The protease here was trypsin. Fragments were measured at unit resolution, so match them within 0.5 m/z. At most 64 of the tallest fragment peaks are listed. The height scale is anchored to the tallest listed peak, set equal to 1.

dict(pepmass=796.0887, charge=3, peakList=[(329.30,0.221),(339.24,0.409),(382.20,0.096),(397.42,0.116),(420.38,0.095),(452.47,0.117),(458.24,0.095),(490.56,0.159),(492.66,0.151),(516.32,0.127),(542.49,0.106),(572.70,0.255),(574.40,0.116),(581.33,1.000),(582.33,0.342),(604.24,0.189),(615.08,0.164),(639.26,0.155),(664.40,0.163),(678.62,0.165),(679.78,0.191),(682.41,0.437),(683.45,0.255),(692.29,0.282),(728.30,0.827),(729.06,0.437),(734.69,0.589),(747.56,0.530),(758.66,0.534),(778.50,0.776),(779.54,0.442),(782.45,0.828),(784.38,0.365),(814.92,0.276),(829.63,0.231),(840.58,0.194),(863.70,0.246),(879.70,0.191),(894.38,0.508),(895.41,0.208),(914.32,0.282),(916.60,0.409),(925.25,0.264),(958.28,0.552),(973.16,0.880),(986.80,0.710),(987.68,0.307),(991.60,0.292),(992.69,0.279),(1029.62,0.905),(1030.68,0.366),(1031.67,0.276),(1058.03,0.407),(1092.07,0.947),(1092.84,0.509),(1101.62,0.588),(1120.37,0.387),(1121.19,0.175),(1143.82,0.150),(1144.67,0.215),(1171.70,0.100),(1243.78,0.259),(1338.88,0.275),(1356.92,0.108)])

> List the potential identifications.
1. IAQQTFGGLDIVINSAGQMLSSK(+8), probability 0.98

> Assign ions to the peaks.
329.30 is y(3) | 542.49 is b(5) | 572.70 is y(11)(2+) | 678.62 is y(13)(2+) | 758.66 is y(7) | 814.92 is b(16)(2+) | 829.63 is y(8) | 840.58 is y(17)-H2O(2+) | 914.32 is y(18)-H2O(2+) | 916.60 is y(9) or b(9) | 973.16 is b(19)(2+) | 1029.62 is b(20)(2+) | 1101.62 is y(21)(2+) | 1143.82 is y(11) | 1144.67 is b(11) | 1243.78 is b(12) | 1338.88 is b(13)-H2O or y(13)-NH3 | 1356.92 is b(13)

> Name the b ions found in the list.
b5, b11, b12, b13, b16, b19 and b20.